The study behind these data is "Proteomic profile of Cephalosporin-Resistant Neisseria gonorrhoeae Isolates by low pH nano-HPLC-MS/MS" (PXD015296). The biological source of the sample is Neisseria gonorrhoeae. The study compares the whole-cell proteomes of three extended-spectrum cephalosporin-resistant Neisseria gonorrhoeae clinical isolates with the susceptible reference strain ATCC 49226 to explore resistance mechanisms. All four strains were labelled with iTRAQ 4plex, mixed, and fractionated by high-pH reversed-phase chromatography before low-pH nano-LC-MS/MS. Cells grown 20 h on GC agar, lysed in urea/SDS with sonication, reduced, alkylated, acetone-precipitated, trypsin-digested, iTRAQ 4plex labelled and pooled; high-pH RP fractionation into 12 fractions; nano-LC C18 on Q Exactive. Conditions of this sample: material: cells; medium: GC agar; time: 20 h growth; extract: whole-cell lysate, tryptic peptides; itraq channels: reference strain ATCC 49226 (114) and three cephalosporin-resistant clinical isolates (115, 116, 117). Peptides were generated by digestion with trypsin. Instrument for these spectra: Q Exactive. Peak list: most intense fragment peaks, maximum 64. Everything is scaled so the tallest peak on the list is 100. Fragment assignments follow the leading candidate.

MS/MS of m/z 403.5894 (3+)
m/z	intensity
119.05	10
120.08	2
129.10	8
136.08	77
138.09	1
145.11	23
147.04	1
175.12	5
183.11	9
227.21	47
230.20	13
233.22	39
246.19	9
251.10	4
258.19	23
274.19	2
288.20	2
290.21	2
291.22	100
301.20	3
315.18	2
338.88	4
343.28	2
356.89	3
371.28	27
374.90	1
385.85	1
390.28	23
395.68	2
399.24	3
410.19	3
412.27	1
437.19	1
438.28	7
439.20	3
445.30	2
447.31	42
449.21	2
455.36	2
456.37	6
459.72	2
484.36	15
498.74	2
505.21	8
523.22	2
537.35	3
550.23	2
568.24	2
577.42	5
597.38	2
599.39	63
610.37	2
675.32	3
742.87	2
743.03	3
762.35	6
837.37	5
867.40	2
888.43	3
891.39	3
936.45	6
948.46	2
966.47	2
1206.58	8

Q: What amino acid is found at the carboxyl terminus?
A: Lysine, symbol K.

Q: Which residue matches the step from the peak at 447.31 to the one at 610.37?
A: The spacing comes out at 163.06. That corresponds to tyrosine (Y), residue mass 163.06.

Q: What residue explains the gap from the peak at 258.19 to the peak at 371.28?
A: Gap 113.09: leucine or isoleucine (L/I), residue mass 113.08.

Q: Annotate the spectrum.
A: 291.22 is y1 +K[iTRAQ4plex], 390.28 is y2 +V, 447.31 is y3 +G, 610.37 is y4 +Y, 258.19 is b1 +[iTRAQ4plex]-I, 371.28 is b2 +L, 484.36 is b3 +L, 599.39 is b4 +D, 274.19 is y1-NH3, 230.20 is a1, 343.28 is a2, 456.37 is a3, 136.08 is imm(Y), 145.11 is whole tag

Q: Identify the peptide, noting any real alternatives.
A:
* [iTRAQ4plex]-ILLDYGVK[iTRAQ4plex], probability 0.99

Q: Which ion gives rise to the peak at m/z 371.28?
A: mz=371.28; ion=b2; description=the first 2 residues (IL), charge 1+